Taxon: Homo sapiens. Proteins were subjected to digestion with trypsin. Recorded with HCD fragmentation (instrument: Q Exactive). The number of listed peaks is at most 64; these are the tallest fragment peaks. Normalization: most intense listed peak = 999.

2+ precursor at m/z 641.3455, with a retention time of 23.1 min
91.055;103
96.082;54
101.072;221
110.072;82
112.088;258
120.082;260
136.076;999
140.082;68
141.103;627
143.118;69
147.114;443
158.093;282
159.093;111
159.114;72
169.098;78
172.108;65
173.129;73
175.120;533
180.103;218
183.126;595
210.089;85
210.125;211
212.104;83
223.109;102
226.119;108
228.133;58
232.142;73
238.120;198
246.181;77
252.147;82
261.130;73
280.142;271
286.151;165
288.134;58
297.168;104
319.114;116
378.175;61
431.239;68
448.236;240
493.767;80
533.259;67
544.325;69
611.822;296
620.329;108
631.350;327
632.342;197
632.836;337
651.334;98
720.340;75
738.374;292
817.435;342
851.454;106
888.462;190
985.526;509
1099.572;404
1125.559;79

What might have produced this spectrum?
(+26.02)-RNPAWSLQAGR, 90%

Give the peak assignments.
175.120 y1+ | 232.142 y2+ | 431.239 y4+ | 544.325 y5+ | 631.350 y6+ | 817.435 y7+ | 888.462 y8+ | 985.526 y9+ | 1099.572 y10+ | 183.126 b1+ | 297.168 b2+ | 651.334 b5+ | 738.374 b6+ | 851.454 b7+ | 158.093 y1-NH3+ | 286.151 y3-NH3+ | 280.142 b2-NH3+ | 448.236 b4-NH3+ | 632.342 precursor-H2O++ | 632.836 precursor-NH3++ | 141.103 internal PA-CO | 169.098 internal PA | 212.104 internal NP | 101.072 immonium Q | 112.088 immonium R-NH3 | 159.093 immonium W

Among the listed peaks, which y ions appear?
y1, y2, y4, y5, y6, y7, y8, y9 and y10.

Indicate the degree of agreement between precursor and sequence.
Computed m/z 641.3442, giving +2.1 ppm error.